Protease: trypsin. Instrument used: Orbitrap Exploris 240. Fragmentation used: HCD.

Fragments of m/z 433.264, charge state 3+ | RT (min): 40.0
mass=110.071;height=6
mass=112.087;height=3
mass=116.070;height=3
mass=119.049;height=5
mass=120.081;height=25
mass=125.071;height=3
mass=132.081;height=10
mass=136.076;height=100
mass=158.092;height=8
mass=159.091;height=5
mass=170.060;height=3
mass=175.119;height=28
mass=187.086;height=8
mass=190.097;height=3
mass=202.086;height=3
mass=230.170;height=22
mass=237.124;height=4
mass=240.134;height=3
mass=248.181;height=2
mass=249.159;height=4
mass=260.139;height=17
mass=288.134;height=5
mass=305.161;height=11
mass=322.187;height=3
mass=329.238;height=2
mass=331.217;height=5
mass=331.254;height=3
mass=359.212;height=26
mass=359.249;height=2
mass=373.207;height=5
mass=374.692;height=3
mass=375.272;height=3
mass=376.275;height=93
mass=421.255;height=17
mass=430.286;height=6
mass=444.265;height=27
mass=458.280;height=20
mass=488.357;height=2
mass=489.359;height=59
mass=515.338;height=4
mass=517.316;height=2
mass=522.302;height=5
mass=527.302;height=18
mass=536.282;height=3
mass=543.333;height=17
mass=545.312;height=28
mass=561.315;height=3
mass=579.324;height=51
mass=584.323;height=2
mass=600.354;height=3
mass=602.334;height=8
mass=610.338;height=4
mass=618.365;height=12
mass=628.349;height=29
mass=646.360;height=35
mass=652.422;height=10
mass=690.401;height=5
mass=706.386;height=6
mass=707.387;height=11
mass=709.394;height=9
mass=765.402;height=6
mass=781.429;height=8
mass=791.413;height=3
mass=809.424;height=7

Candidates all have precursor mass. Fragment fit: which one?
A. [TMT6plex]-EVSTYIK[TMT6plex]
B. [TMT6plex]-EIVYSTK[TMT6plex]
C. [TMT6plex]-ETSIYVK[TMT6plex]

Which one? A, [TMT6plex]-EVSTYIK[TMT6plex]. Matched b and y ion counts: 8 for A, 2 for B and 2 for C.

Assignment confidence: 99%
Fragment assignments: y1 +K[TMT6plex] 376.275 | y2 +I 489.359 | y3 +Y 652.422 | b1 +[TMT6plex]-E 359.212 | b2 +V 458.280 | b3 +S 545.312 | b4 +T 646.360 | b5 +Y 809.424 | y1-17 359.249 | b3-18 527.302 | b4-18 628.349 | b5-18 791.413 | a1 331.217 | a2 430.286 | a3 517.316 | a4 618.365 | a5 781.429 | immonium Y 136.076 | intact tag 230.170